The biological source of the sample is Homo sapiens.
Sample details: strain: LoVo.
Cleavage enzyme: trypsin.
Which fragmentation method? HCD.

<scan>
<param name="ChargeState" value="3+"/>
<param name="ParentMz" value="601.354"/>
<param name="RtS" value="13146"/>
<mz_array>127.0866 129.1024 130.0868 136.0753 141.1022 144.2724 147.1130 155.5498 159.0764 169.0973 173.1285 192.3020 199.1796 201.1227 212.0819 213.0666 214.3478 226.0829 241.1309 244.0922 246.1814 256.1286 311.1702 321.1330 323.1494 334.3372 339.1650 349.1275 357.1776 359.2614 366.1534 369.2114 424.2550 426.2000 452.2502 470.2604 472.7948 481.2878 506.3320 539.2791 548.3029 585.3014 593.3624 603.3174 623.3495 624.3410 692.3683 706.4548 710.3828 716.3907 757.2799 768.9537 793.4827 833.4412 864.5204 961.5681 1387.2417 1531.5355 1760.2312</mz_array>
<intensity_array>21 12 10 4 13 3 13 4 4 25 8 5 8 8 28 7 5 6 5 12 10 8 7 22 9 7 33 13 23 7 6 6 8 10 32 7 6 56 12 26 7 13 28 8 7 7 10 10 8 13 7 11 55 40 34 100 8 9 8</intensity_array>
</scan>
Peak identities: 147.1130 = y1, 246.1814 = y2, 359.2614 = y3, 506.3320 = y4, 593.3624 = y5, 706.4548 = y6, 793.4827 = y7, 864.5204 = y8, 961.5681 = y9, 481.2878 = y9++, 244.0922 = b2, 357.1776 = b3, 470.2604 = b4, 129.1024 = y1-H2O, 130.0868 = y1-NH3, 424.2550 = y8-NH3++, 226.0829 = b2-H2O, 339.1650 = b3-H2O, 452.2502 = b4-H2O, 623.3495 = b5-H2O, 624.3410 = b5-NH3, 710.3828 = b6-H2O, 141.1022 = PA-CO internal, 159.0764 = AS internal, 169.0973 = PA internal, 173.1285 = SL-CO internal, 201.1227 = SL internal, 256.1286 = PAS internal, 369.2114 = SLPA internal, 603.3174 = PASLSF internal
Peptide matches:
1. ENLLK(carb)SLPASLSFLVK, almost certain
Calculated monoisotopic mass: 1801.0349 Da
Matched intensity: 64%
Bonds covered: 12 of 15
Organism: Homo sapiens
Neutral mass: 1801.040 Da
Residues whose order the peaks leave open: E1-N2, K5-L7